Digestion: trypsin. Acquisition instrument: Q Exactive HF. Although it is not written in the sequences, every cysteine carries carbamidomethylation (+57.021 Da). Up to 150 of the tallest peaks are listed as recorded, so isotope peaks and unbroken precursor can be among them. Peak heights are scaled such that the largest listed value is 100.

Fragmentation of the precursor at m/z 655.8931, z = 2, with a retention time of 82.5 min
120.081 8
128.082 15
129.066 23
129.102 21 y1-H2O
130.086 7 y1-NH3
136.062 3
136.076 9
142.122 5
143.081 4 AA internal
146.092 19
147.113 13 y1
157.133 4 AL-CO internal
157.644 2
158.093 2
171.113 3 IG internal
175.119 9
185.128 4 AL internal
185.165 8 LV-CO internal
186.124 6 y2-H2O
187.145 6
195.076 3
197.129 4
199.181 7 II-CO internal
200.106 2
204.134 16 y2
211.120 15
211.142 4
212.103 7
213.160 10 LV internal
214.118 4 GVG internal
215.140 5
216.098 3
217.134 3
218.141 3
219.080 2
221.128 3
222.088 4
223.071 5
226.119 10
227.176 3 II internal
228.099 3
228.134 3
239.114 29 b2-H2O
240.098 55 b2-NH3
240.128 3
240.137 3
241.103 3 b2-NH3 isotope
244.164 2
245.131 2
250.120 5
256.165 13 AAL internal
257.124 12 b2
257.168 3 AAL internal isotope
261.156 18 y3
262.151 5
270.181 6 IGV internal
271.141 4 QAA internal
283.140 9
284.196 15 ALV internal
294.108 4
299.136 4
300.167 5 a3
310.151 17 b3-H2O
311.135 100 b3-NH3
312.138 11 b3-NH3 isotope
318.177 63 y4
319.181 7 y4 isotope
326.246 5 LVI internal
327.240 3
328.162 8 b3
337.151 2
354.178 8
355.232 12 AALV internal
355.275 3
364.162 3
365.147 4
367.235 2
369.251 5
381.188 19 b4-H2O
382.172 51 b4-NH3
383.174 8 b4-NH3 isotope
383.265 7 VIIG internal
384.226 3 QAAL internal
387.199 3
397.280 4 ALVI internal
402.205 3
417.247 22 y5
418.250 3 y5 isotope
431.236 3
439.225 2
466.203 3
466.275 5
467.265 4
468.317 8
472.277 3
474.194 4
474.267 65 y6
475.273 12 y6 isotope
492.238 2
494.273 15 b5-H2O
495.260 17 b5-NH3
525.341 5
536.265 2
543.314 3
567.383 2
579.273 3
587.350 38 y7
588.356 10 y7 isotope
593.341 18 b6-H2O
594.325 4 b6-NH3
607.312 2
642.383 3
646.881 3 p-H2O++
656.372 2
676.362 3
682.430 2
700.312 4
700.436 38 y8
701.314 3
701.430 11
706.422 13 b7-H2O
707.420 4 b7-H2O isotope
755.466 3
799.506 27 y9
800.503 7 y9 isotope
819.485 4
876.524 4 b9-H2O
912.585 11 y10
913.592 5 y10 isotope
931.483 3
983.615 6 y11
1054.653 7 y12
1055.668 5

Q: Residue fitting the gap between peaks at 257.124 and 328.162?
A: Difference 71.038, in line with alanine (A) (residue mass 71.037).

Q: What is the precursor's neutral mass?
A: The expression (m/z − 1.00728) × 2 evaluates to 1309.772 Da.

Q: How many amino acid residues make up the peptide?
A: 14 amino acid residues.

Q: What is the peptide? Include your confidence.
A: {"QQAALVIIGVGGGK": "99%"}

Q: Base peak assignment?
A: m/z 311.135 is assigned as b3-NH3, that is, the first 3 residues (QQA), charge 1+ after loss of ammonia.

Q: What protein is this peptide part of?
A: Glycerol dehydrogenase (gldA, B4EWZ4, Proteus mirabilis), residues 82 to 95.